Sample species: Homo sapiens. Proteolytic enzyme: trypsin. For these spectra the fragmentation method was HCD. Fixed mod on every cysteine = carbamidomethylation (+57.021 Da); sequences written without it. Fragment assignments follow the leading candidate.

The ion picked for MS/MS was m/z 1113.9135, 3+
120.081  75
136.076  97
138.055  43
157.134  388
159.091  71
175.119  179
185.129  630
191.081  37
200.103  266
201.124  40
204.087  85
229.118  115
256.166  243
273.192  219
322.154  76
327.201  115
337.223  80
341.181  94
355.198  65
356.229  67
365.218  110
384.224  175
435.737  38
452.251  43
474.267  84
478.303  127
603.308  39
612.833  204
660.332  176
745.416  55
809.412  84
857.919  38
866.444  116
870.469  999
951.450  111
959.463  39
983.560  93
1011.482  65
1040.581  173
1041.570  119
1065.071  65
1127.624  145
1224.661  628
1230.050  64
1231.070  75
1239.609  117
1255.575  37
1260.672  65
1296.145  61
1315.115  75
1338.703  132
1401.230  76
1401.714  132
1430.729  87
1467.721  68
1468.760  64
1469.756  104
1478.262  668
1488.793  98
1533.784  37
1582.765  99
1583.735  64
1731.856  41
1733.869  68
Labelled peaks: 175.119 -> y1 +R, 474.267 -> y4 +ALD, 603.308 -> y5 +E, 660.332 -> y6 +G, 870.469 -> y8 +PI, 435.737 -> y8 2+, 983.560 -> y9 +L, 1040.581 -> y10 +G, 1224.661 -> y12 +PS, 612.833 -> y12 2+, 1338.703 -> y13 +N, 1582.765 -> y15 +DE, 1239.609 -> y23 2+, 1296.145 -> y24 2+ +L, 1401.230 -> y26 2+ +PI, 1478.262 -> y28 2+ +PG, 185.129 -> b2 +AI, 256.166 -> b3 +A, 384.224 -> b4 +Q, 1468.760 -> b29 2+, 322.154 -> y6-NH3 2+, 1469.756 -> y28-NH3 2+, 1533.784 -> y29-NH3 2+, 157.134 -> a2, 356.229 -> a4, 200.103 -> internal AQ, 201.124 -> internal ID-CO, 229.118 -> internal ID, 355.198 -> internal PSGL, 365.218 -> internal PGPI, 452.251 -> internal PSGLP, 478.303 -> internal PGPIL, 120.081 -> Imm-F
Best hit: AIAQPGPILPSHLNSFIDENPSGLPIGEALDR picked at isotope +1
Probability correct: 90%
Modifications: none
Elemental formula: C149H236N40O47
Theoretical neutral mass: 3337.7307 Da
Source protein: Probable helicase with zinc finger domain (HELZ, P42694)
Organism: Homo sapiens
Residues the ladder does not order: A1-I2, P5-G6, P7-I8, P10-I17, D18-E19, P21-S22, P25-I26, L30-D31